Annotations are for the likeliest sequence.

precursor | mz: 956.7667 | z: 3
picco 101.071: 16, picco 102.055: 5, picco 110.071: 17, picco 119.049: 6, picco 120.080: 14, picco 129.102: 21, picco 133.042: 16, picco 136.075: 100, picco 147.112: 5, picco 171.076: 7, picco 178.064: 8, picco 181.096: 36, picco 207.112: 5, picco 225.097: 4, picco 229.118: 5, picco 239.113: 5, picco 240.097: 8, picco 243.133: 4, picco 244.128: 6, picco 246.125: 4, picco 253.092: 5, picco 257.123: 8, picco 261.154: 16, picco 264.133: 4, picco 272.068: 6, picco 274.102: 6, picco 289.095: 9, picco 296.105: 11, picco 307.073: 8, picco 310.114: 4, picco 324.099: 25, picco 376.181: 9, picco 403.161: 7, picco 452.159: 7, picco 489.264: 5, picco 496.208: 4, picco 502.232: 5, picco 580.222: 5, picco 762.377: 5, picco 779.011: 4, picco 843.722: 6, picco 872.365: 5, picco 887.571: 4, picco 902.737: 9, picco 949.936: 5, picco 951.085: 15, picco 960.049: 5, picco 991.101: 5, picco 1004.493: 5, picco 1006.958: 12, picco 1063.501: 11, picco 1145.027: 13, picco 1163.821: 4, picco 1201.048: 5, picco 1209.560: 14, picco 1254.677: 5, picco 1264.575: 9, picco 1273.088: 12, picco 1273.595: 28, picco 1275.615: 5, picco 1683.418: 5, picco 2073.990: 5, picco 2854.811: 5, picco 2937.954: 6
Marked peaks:
147.112	y1 +K
261.154	y2 +N
376.181	y3 +D
489.264	y4 +L
762.377	y6 +C[Carbamidomethyl]L
1004.493	y8 +LE
1275.615	y11 +GDV
949.936	y16^2
1006.958	y17^2 +N
1063.501	y18^2 +I
1145.027	y19^2 +Y
1273.088	y21^2 +QQ
324.099	b2 +YC[Carbamidomethyl]
452.159	b3 +Q
129.102	y1-H2O
244.128	y2-NH3
1264.575	y21-NH3^2
296.105	a2
951.085	parent-NH3^3
225.097	int. DH-CO
229.118	int. ID
243.133	int. EI
253.092	int. DH
257.123	int. QQ
289.095	int. C[Carbamidomethyl]Q
310.114	int. DHG
403.161	int. LEC[Carbamidomethyl]
502.232	int. VLEC[Carbamidomethyl]
101.071	imm Q
102.055	imm E
110.071	imm H
133.042	imm C(cam)
136.075	imm Y
1273.595	y21^2 13C
Ranked matches:
1) YC[Carbamidomethyl]QQYINEEIDHGDVLEC[Carbamidomethyl]LLDNK [very high]
Modified residues: carbamidomethylation on C2 and carbamidomethylation on C18; Precursor mass error: +1.4 ppm; Matched intensity: 67%; Cleavages seen: 13 of 22; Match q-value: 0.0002; Protein match: Bm3368, isoform a (Bm3368, A0A0J9XWM0); Protein's organism: Brugia malayi; Measured neutral mass: 2867.278 Da; Order taken from the database: Y1-C2, E8-H12, G13-V15, L16-E17, C18-L19

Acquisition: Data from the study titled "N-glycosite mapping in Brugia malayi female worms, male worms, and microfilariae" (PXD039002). Sample source (organism): Brugia malayi. Recorded for this sample: material: whole worms; time: adult male; treatment: PNGase F deglycosylation in 18O water; extract: total tryptic peptides (no enrichment). Digest: trypsin. Data were collected on Q Exactive.